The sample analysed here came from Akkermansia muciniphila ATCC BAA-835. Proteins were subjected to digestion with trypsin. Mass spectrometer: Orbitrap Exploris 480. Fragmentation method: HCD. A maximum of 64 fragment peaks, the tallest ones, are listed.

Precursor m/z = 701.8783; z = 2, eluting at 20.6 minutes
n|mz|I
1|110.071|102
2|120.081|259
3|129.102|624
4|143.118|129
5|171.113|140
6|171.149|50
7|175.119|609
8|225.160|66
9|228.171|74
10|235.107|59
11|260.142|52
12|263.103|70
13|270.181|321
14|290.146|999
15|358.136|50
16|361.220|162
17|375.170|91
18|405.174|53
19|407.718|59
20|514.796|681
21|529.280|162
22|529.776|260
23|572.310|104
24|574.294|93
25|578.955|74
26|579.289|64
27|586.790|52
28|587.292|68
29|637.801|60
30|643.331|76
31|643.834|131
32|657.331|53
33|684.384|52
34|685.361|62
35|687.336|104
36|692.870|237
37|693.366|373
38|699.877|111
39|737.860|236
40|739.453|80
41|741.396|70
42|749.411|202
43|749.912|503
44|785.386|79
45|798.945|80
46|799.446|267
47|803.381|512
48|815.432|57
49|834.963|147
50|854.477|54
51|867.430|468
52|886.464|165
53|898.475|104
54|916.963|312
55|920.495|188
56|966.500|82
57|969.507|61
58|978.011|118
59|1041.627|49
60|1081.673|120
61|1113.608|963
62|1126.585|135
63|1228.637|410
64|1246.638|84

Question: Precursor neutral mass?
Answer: 1401.742 Da, found by subtracting 1.00728 from the m/z and multiplying the difference by 2.

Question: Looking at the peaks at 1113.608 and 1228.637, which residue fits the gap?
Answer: For a gap of 115.029, the match is aspartate (D), with residue mass 115.027.

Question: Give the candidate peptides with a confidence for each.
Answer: MKDILQLRDDR (prob. 99%)

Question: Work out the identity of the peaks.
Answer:
ion	m/z
y1	175.119
b2	260.142
y2	290.146
b3	375.170
y3	405.174
y8²⁺	514.796
y9²⁺	572.310
y5-NH3	657.331
precursor-H2O²⁺	692.870
precursor-NH3²⁺	693.366
y6-NH3	785.386
y7-NH3	898.475
b9	1113.608
y9-NH3	1126.585
b10	1228.637

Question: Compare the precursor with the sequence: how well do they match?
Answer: The mass error is +1.6 ppm, as the calculated m/z is 701.8772.